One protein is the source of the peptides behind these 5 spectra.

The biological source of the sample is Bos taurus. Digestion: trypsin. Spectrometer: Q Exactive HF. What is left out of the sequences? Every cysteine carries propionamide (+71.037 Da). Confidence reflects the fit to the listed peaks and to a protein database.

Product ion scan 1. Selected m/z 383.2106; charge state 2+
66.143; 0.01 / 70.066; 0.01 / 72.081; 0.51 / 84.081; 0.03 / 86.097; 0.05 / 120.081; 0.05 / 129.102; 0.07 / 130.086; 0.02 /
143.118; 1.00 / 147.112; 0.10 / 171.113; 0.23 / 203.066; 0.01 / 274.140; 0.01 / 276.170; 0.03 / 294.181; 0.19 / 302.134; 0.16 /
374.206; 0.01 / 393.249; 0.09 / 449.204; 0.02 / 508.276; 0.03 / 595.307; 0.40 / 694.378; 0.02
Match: AVSDVFK, secure, 99%
What each peak is: 72.081 imm. V, 84.081 imm. K-NH3, 120.081 imm. F, 129.102 y1-H2O, 130.086 y1-NH3, 143.118 a2, 147.112 y1, 171.113 b2, 203.066 internal SD, 276.170 y2-H2O, 294.181 y2, 302.134 internal VSD, 374.206 precursor-H2O^2+, 393.249 y3, 449.204 internal SDVF, 508.276 y4, 595.307 y5, 694.378 y6

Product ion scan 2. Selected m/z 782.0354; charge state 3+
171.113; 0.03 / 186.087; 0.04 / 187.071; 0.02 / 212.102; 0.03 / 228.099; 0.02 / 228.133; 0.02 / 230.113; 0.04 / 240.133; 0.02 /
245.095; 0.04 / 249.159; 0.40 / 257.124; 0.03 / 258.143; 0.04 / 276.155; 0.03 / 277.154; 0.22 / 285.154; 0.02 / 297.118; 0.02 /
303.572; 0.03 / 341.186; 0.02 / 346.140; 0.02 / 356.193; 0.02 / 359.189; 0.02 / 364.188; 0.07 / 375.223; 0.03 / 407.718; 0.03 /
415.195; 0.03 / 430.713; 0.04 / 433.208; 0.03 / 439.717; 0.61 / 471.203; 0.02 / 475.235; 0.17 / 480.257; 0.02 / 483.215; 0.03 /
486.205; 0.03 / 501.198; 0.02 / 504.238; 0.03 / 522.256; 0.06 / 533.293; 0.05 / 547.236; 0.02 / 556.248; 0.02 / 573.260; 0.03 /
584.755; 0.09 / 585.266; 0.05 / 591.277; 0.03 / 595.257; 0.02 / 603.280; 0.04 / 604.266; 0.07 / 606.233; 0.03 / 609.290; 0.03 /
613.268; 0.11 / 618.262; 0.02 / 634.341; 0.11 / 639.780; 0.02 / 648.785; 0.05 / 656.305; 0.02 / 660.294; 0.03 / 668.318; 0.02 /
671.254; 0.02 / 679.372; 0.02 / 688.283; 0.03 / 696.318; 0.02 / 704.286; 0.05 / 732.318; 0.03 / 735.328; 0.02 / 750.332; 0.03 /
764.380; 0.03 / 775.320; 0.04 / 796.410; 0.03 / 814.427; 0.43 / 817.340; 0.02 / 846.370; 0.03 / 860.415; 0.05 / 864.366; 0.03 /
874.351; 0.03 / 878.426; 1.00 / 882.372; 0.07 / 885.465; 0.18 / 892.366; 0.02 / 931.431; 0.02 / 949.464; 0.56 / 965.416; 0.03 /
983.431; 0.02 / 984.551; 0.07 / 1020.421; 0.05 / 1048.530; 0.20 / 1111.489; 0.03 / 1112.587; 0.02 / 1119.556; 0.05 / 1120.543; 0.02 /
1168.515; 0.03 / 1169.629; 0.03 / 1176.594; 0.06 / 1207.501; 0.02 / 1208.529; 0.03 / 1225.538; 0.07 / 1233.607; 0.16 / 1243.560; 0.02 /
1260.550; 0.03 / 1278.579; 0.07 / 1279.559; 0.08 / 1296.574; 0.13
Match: YLSSASSGETQGGAVAPM[Oxidation]TGTVEK, secure, 99%
What each peak is: 171.113 internal AV, 186.087 internal QG, 187.071 internal GE, 212.102 internal TQ-H2O, 228.133 internal GAV, 230.113 internal TQ, 245.095 internal PM[Oxidation], 249.159 a2, 258.143 y2-H2O, 276.155 y2, 277.154 b2, 285.154 internal GGAV, 346.140 internal PM[Oxidation]T, 364.188 b3, 375.223 y3, 407.718 y8-CH4SO^2+, 430.713 y8-H2O^2+, 433.208 b4-H2O, 439.717 y8^2+, 475.235 y9^2+, 504.238 b5-H2O, 522.256 b5, 533.293 y5, 591.277 b6-H2O, 603.280 internal PM[Oxidation]TGTV, 609.290 b6, 634.341 y6, 696.318 b7, 735.328 b8-H2O, 814.427 y8-CH4SO, 860.415 y8-H2O, 864.366 b9-H2O, 878.426 y8, 882.372 b9, 885.465 y9-CH4SO, 949.464 y9, 965.416 b10-H2O, 983.431 b10, 1048.530 y10, 1111.489 b11, 1112.587 y12-CH4SO, 1119.556 y11, 1168.515 b12, 1176.594 y12, 1225.538 b13, 1233.607 y13, 1279.559 b14-NH3, 1296.574 b14

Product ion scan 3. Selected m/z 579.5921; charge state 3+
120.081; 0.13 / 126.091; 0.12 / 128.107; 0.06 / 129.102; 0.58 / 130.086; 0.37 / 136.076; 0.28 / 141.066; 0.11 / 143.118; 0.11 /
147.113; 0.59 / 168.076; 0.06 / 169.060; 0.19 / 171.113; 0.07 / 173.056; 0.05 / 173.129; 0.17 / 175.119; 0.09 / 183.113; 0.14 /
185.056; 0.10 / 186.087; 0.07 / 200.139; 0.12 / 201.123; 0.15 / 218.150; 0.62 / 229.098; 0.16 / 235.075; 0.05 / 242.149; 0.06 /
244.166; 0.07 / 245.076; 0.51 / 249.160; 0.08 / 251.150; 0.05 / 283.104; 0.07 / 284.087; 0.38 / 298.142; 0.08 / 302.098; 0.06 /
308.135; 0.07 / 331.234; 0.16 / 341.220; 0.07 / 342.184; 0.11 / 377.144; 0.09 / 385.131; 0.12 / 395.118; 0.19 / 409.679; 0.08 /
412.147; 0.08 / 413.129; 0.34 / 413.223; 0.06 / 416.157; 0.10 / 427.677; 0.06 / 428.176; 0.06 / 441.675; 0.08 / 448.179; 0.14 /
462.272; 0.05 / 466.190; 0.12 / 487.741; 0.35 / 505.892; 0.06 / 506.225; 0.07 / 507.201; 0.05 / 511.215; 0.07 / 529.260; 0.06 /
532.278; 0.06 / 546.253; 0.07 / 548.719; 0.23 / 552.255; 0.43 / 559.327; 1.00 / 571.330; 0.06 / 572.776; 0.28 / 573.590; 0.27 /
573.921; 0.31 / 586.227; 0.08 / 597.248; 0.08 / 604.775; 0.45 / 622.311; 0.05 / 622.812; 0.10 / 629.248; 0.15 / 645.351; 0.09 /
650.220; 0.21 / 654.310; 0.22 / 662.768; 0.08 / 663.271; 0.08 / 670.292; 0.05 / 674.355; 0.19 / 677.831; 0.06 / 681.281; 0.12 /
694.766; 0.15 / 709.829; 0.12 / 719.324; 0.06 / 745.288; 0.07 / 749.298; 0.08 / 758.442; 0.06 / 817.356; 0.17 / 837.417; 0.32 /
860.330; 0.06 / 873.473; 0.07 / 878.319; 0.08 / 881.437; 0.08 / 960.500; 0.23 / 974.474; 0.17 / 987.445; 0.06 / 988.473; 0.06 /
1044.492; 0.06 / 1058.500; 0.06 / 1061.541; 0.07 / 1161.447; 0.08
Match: QGDEVSM[Oxidation]HYDPMIAK, secure, 99%
What each peak is: 129.102 y1-H2O, 130.086 y1-NH3, 136.076 imm. Y, 147.113 y1, 168.076 b2-H2O, 169.060 b2-NH3, 173.056 internal GD, 186.087 b2, 200.139 y2-H2O, 201.123 y2-NH3, 218.150 y2, 229.098 internal PM, 235.075 internal SM[Oxidation], 245.076 internal DE, 283.104 b3-H2O, 284.087 b3-NH3, 302.098 internal GDE, 331.234 y3, 342.184 internal PMI, 412.147 b4-H2O, 413.129 b4-NH3, 413.223 internal PMIA, 416.157 internal HYD, 441.675 b8-H2O^2+, 462.272 y4, 487.741 y8^2+, 511.215 b5-H2O, 552.255 y9-H2O^2+, 559.327 y5, 572.776 y10-CH4SO^2+, 573.590 precursor-H2O^3+, 573.921 precursor-NH3^3+, 604.775 y10^2+, 622.311 y11-CH4SO^2+, 629.248 b11-H2O^2+, 654.310 y11^2+, 674.355 y6, 694.766 b12-H2O^2+, 709.829 y12-H2O^2+, 745.288 b7-H2O, 837.417 y7, 974.474 y8

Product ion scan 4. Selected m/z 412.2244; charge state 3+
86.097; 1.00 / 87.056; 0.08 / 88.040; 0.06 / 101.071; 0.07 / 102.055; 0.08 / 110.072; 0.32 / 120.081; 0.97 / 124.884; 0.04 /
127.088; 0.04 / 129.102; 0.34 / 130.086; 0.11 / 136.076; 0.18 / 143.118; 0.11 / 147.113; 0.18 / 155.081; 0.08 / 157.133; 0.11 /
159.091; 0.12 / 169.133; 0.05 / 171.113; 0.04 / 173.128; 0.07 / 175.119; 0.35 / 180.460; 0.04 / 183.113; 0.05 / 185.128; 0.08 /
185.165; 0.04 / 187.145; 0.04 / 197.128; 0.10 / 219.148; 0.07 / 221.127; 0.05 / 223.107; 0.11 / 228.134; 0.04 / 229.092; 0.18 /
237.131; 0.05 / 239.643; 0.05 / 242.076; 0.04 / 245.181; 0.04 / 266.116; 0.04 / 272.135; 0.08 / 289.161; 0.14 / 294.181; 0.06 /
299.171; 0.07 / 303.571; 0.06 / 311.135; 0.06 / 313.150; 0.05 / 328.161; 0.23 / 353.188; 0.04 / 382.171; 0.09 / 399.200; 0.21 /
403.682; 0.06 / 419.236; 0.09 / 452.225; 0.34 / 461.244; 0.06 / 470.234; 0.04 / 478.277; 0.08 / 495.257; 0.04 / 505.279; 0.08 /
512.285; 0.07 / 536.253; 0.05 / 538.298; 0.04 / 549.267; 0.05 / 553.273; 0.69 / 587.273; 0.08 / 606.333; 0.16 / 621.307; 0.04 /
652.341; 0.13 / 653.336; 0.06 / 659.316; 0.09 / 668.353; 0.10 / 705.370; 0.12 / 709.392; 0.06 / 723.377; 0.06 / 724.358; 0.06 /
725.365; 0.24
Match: NNVAIAVTYNR, secure, 99%
What each peak is: 86.097 imm. L/I, 87.056 a1, 136.076 imm. Y, 143.118 internal VA-CO, 157.133 internal AI-CO, 171.113 internal VA, 175.119 y1, 185.128 internal AI, 229.092 b2, 272.135 y2-NH3, 289.161 y2, 311.135 b3-NH3, 328.161 b3, 353.188 y6-H2O^2+, 382.171 b4-NH3, 399.200 b4, 452.225 y3, 495.257 b5-NH3, 512.285 b5, 553.273 y4, 652.341 y5, 705.370 y6-H2O, 723.377 y6

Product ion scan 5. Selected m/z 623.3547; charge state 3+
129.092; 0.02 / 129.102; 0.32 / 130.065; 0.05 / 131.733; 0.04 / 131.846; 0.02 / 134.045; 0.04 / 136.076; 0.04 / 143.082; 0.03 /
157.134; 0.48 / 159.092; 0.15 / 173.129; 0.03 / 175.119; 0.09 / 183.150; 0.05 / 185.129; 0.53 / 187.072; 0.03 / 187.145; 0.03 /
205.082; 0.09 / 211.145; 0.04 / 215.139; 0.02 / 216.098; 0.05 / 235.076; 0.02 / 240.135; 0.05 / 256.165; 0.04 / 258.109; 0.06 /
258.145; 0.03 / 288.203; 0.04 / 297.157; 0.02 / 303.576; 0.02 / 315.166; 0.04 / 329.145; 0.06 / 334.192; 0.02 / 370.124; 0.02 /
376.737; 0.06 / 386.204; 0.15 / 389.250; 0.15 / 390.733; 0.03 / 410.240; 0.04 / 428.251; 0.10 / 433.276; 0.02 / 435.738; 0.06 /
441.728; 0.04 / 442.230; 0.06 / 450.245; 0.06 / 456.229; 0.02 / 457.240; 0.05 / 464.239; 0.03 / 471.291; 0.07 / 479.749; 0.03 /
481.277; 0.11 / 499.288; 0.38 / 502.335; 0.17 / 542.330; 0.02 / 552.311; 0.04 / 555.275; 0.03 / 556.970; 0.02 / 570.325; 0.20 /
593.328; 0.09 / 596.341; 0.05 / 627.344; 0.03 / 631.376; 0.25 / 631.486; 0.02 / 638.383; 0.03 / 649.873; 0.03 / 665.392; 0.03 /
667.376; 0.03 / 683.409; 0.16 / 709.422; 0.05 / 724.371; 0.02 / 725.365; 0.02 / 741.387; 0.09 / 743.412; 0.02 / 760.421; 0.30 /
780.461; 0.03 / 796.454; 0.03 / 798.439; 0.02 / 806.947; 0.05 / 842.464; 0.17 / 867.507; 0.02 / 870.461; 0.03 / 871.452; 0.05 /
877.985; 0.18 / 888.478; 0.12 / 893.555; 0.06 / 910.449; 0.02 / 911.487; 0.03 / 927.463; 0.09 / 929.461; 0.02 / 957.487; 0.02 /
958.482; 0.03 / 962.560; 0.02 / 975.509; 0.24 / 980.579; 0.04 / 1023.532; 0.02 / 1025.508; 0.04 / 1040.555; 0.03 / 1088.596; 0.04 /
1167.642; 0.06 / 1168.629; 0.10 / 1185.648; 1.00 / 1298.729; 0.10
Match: IAAGEKIPLSQEEITLR, secure, 99%
What each peak is: 143.082 internal AA, 157.134 a2, 175.119 y1, 183.150 internal IP-CO, 185.129 b2, 187.072 internal GE, 187.145 internal IT-CO, 211.145 internal IP, 215.139 internal IT, 216.098 internal SQ, 240.135 internal EK-H2O, 256.165 b3, 258.109 internal QE, 258.145 internal EK, 288.203 y2, 297.157 internal GEK-H2O, 315.166 internal GEK, 329.145 internal AAGE, 386.204 internal AGEK, 389.250 y3, 390.733 b8^2+, 428.251 internal GEKI, 435.738 y7-H2O^2+, 442.230 b5, 479.749 y8-NH3^2+, 502.335 y4, 542.330 a6, 552.311 b6-H2O, 555.275 internal PLSQE, 570.325 b6, 593.328 y10^2+, 631.376 y5, 649.873 y11^2+, 665.392 b7-H2O, 683.409 b7, 760.421 y6, 780.461 b8, 798.439 y14-NH3^2+, 806.947 y14^2+, 842.464 y15^2+, 870.461 y7-H2O, 871.452 y7-NH3, 877.985 y16^2+, 888.478 y7, 893.555 b9, 958.482 y8-NH3, 962.560 b10-H2O, 975.509 y8, 980.579 b10, 1088.596 y9, 1167.642 y10-H2O, 1168.629 y10-NH3, 1185.648 y10, 1298.729 y11

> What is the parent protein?
Methylcrotonoyl-CoA carboxylase subunit alpha, mitochondrial (MCCC1, E1BGC1).

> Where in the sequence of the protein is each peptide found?
IAAGEKIPLSQEEITLR (386-402), QGDEVSMHYDPMIAK (446-460), AVSDVFK (545-551), NNVAIAVTYNR (584-594), YLSSASSGETQGGAVAPMTGTVEK (660-683).

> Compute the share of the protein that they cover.
They cover 74 of 749 residues (10%).